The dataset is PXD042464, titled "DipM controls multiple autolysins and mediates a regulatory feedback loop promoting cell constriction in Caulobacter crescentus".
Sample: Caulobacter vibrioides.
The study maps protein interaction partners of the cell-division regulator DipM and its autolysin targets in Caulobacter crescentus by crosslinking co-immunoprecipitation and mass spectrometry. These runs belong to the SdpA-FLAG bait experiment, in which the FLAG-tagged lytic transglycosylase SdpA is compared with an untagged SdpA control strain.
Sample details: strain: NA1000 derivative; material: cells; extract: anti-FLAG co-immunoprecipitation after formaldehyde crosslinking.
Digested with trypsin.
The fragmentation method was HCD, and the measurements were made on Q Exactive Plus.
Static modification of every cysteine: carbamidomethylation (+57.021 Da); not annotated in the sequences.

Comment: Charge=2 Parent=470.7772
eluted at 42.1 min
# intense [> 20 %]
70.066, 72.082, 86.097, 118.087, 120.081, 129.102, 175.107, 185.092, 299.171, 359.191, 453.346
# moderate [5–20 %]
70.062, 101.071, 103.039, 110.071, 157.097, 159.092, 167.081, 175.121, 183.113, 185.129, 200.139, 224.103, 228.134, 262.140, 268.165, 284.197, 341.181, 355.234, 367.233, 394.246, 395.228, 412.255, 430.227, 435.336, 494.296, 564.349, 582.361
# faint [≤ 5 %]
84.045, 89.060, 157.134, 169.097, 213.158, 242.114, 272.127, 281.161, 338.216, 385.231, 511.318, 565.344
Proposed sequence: QVALVAPSGV
Assignment confidence: 99%
Competing matches: nothing close
Chemical formula: C42H73N11O13 | Theoretical neutral mass: 939.5389 Da | Error: +1.0 ppm | Bonds covered: 8 of 9 | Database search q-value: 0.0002 | Protein's organism: Caulobacter vibrioides | Observed mass: 939.540 Da | Stretches of unproven order: Q1-V2
Peak assignments: imm(P) at 70.066, imm(V) at 72.082, imm(Q-NH3) at 84.045, imm(L/I) at 86.097, a1 at 101.071, y1 at 118.087, y2-H2O at 157.097, internal AL-CO at 157.134, internal PS-H2O at 167.081, internal AP at 169.097, y2 at 175.107, internal PS at 185.092, internal AL at 185.129, a2 at 200.139, internal LV at 213.158, internal PSG-H2O at 224.103, b2 at 228.134, internal PSG at 242.114, y3 at 262.140, internal VAP at 268.165, b3-H2O at 281.161, internal VAL at 284.197, b3 at 299.171, y4-H2O at 341.181, internal ALVA at 355.234, y4 at 359.191, b4-H2O at 394.246, b4-NH3 at 395.228, b4 at 412.255, y5 at 430.227, b5-NH3 at 494.296, b5 at 511.318, b6-H2O at 564.349, b6-NH3 at 565.344, b6 at 582.361